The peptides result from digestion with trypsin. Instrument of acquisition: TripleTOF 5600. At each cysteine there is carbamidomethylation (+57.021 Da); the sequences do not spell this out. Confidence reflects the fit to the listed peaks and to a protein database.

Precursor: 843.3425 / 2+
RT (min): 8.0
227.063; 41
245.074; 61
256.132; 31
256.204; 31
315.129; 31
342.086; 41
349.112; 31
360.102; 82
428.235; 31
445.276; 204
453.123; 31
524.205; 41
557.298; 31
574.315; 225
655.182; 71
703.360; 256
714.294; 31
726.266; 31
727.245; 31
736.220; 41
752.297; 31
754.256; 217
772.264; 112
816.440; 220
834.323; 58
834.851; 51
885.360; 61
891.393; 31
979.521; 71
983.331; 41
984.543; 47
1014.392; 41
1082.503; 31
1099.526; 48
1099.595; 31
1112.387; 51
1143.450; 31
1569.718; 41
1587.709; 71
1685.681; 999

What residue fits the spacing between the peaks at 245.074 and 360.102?
Delta = 115.028; match: aspartate (D) (residue mass 115.027).

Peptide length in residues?
The peptide has 14 residues.

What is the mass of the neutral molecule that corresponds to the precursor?
By the relation M = (m/z − 1.00728) × 2, M is 1684.670 Da.

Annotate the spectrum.
227.063	b2-18
245.074	b2
315.129	internal-EGQ
360.102	b3
445.276	y4
557.298	y5-17
574.315	y5
703.360	y6
772.264	b7-98
816.440	y7
834.323	parent-18^2
885.360	b8-98
983.331	b8
984.543	y9-98
1014.392	b9-98
1082.503	y9
1112.387	b9
1143.450	b10-98
1685.681	parent

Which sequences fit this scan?
#1 EDDEDS[Phospho]VIEEGQIK (0.99)

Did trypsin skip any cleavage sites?
Missed sites: 0.